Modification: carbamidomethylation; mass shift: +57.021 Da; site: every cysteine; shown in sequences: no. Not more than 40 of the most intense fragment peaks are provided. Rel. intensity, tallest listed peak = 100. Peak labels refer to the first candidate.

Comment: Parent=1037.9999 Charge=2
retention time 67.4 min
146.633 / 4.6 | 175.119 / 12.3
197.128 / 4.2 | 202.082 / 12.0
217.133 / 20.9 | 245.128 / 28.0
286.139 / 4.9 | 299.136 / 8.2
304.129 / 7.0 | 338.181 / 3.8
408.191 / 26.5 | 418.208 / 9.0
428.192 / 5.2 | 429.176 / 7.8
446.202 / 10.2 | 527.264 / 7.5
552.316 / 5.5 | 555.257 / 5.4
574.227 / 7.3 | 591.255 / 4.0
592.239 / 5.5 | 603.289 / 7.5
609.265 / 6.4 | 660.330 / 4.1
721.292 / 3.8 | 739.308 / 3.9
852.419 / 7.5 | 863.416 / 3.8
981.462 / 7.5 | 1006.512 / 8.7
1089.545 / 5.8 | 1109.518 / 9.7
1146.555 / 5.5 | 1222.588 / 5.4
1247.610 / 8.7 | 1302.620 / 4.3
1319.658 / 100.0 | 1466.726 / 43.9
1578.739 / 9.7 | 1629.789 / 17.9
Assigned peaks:
ion	m/z
y1 +R	175.12
y2 +Y	338.18
y4 +TI	552.32
y7 +NGE	852.42
y8 +E	981.46
y9 +Q	1109.52
y11 +PI	1319.66
y11++	660.33
y12 +F	1466.73
y13 +Y	1629.79
b2 +SN	202.08
b3 +P	299.14
b4 +F	446.20
b5 +Y	609.27
y10-NH3++	603.29
y11-NH3	1302.62
b4-H2O	428.19
b4-NH3	429.18
b5-H2O	591.26
b5-NH3	592.24
b6-NH3	739.31
a4	418.21
internal PF-CO	217.13
internal PF	245.13
internal PFY	408.19
internal PFYF	555.26
Best candidate: SNPFYFPIQENGETIYR - 99%
PTMs: none
Formula: C96H135N23O29
Calculated mass: 2073.9796 Da
Precursor mass error: +2.7 ppm
Bonds covered: 11 of 16

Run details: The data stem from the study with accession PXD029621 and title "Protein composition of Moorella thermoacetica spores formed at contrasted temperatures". Sample source (organism): Moorella thermoacetica ATCC 39073. Recorded for this sample: strain: ATCC 39073; material: spores; treatment: sporulation at 55 °C; medium: meat liver agar; extract: total spore protein extract. The sample was digested using trypsin. Fragmentation by HCD; spectra measured on Exactive Plus.